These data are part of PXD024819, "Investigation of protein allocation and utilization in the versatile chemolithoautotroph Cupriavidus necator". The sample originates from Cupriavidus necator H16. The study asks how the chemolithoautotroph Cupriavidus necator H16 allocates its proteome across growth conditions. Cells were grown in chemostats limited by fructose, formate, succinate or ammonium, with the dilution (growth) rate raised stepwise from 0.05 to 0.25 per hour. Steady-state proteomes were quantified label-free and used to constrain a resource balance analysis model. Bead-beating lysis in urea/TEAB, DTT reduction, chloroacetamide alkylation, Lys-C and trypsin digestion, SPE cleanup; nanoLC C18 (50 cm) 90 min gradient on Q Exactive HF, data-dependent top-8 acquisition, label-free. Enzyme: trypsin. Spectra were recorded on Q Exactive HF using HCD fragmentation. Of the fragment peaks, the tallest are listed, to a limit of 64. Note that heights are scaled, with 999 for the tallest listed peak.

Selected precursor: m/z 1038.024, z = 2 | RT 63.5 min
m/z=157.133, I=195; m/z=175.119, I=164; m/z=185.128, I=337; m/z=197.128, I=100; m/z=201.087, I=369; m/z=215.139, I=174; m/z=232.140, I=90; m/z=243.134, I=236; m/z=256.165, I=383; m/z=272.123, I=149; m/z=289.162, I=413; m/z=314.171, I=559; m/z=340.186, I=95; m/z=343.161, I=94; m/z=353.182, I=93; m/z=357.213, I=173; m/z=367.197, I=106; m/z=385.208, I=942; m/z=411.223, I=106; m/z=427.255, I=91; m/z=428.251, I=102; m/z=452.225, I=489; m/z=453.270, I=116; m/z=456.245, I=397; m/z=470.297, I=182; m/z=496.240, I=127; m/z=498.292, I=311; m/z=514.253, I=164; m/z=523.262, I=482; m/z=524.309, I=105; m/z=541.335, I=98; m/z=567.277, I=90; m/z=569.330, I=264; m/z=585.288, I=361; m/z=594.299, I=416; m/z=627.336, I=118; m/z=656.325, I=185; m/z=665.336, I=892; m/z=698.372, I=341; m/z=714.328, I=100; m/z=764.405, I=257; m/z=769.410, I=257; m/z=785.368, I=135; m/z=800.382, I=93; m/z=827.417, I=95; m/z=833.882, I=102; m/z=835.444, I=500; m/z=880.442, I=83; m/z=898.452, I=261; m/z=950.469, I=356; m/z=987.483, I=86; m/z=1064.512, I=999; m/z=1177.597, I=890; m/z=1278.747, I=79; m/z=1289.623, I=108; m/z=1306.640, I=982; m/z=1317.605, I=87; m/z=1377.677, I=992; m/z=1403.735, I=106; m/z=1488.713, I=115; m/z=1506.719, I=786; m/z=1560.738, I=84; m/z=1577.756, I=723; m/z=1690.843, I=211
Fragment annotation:
- y1+ +R, 175.119
- y2+ +G, 232.140
- y3+ +G, 289.162
- y4+ +Y, 452.225
- y5+ +A, 523.262
- y6+ +A, 594.299
- y7+ +A, 665.336
- y8+ +V, 764.405
- y9+ +A, 835.444
- y10+ +D, 950.469
- y11+ +N, 1064.512
- y12+ +L, 1177.597
- y13+ +E, 1306.640
- y14+ +A, 1377.677
- y15+ +E, 1506.719
- y16+ +A, 1577.756
- y17+ +L, 1690.843
- b2+ +AI, 185.128
- b3+ +A, 256.165
- b4+ +E, 385.208
- b5+ +L, 498.292
- b6+ +A, 569.330
- b7+ +E, 698.372
- b8+ +A, 769.410
- b9+ +E, 898.452
- y13-NH3+, 1289.623
- y15-H2O+, 1488.713
- y16-NH3+, 1560.738
- b4-H2O+, 367.197
- b9-H2O+, 880.442
- a2+, 157.133
- a4+, 357.213
- a5+, 470.297
- a6+, 541.335
- int AE, 201.087
- int EL-CO, 215.139
- int EL, 243.134
- int AEA, 272.123
- int IAE, 314.171
- int LND, 343.161
- int IAEL, 427.255
Ranked matches:
#1 AIAELAEAELNDAVAAAYGGR	confident, 99%
Modified residues: none; Elemental formula: C89H143N25O32; Theoretical neutral mass: 2074.0331 Da; Matched intensity: 84%; Backbone bonds with an ion: 19 of 20; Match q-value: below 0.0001; Protein: Malic enzyme (NADP) (maeB, Q0KCX7); Position in protein: 365-385